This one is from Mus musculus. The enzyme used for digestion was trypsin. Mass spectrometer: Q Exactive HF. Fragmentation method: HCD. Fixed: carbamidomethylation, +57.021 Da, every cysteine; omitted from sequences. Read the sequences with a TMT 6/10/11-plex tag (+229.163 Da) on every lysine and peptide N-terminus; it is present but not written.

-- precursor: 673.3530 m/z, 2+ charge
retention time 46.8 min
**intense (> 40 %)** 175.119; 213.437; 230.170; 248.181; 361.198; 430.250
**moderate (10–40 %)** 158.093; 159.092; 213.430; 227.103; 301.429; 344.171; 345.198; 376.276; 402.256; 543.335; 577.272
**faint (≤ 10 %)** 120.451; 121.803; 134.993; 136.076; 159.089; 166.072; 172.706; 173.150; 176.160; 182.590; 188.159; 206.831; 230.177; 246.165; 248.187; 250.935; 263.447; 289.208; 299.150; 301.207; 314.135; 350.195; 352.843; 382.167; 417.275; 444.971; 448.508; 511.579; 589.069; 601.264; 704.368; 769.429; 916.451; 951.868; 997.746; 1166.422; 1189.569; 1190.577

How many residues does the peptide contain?
Residue count: 9.

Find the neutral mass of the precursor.
1344.691 Da [(m/z − 1.00728) × 2].

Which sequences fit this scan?
  AELPESEWR (0.99)

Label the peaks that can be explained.
158.093 is y1-NH3, 159.092 is immonium W, 175.119 is y1, 230.170 is intact tag, 301.207 is b1, 314.135 is internal-PES, 344.171 is y2-NH3, 361.198 is y2, 402.256 is a2, 430.250 is b2, 543.335 is b3, 577.272 is y4, 769.429 is b5, 916.451 is y7

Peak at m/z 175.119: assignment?
That peak, m/z 175.119, is y1: the last residue (R), charge 1+.

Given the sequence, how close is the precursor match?
Computed m/z 673.3511, giving +2.8 ppm error.

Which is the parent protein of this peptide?
Zinc finger FYVE domain-containing protein 26 (Zfyve26, Q5DU37), residues 223 to 231.